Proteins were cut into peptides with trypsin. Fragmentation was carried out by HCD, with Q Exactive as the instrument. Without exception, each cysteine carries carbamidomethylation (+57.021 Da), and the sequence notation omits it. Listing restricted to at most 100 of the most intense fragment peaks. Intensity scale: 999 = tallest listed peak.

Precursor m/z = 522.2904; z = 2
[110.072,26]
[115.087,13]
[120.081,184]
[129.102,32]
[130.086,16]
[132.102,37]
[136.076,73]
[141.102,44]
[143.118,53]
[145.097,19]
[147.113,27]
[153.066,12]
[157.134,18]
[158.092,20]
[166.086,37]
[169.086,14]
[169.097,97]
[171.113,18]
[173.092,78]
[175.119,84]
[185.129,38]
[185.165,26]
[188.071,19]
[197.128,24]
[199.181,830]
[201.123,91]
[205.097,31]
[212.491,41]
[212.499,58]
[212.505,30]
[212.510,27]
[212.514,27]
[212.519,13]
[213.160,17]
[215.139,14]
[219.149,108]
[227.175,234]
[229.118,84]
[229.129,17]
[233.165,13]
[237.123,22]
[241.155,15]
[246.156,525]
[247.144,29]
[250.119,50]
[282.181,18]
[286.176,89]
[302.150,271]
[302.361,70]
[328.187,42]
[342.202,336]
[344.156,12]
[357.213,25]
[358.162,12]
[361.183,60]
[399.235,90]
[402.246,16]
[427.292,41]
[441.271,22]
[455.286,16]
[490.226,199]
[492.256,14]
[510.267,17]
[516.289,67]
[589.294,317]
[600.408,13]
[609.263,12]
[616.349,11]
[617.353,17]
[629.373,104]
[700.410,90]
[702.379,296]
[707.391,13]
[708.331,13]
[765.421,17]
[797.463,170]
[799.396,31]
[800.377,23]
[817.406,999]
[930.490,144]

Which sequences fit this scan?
{"LLDLVEDAR": 0.99}

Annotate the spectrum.
mz,ion
158.092,y1-NH3
175.119,y1
185.165,int(LV-CO)
199.181,a2
201.123,int(LD-CO)
213.160,int(LV)
227.175,b2
229.118,int(LD)
229.129,y2-NH3
246.156,y2
328.187,int(DLV)
342.202,b3
344.156,y3-NH3
361.183,y3
427.292,a4
441.271,int(LDLV)
455.286,b4
490.226,y4
589.294,y5
702.379,y6
799.396,y7-H2O
800.377,y7-NH3
817.406,y7
930.490,y8

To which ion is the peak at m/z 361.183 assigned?
Peak at m/z 361.183, assigned y3: the last 3 residues (DAR), charge 1+.

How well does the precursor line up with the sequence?
That is an error of +0.4 ppm, since the calculated m/z is 522.2902.